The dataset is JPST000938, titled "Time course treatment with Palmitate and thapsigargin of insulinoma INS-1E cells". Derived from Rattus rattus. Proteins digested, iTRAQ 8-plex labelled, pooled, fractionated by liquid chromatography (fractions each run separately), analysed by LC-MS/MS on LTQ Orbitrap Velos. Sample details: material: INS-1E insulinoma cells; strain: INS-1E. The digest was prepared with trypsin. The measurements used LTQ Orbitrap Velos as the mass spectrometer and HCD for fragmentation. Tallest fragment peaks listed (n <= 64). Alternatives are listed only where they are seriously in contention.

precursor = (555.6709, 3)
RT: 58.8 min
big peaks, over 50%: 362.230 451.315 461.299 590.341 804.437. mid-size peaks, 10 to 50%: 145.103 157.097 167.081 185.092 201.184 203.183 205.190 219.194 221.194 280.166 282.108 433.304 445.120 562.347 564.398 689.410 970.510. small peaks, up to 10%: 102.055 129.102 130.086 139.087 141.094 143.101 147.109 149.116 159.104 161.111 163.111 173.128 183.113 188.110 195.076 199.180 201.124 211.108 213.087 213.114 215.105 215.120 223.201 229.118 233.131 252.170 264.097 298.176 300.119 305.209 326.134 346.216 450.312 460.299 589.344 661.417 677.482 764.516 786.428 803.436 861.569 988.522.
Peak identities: b3 (590.341); y1 (451.315); b5 (804.437); b1 (362.230); b2 (461.299); y2 (564.398); a2 (433.304); int. PS-H2O (167.081); b4 (689.410); int. PS (185.092); b7-H2O (970.510); int. PS-CO (157.097); a3 (562.347); int. DPS-H2O (282.108); int. PSL-H2O (280.166); whole tag (305.209); y3 (677.482); imm. E (102.055); int. SL-H2O (183.113); int. VD (215.105); int. PSL (298.176); int. VE-H2O (211.108); y4 (764.516); a4 (661.417); b7 (988.522); b5-H2O (786.428); int. SL (201.124); y5 (861.569); int. DPS (300.119); int. SL-CO (173.128); int. DP (213.087); int. VE (229.118)
Best candidate: (itraq8)-GVEVDPSLIK(itraq8) 0.99
Mods: an iTRAQ 8-plex tag on the N-terminus and an iTRAQ 8-plex tag on K10 | Chemical formula: C61[13C]14H129N17[15N]2O22 | Explained intensity: 73% | Bond coverage: 9 of 9 | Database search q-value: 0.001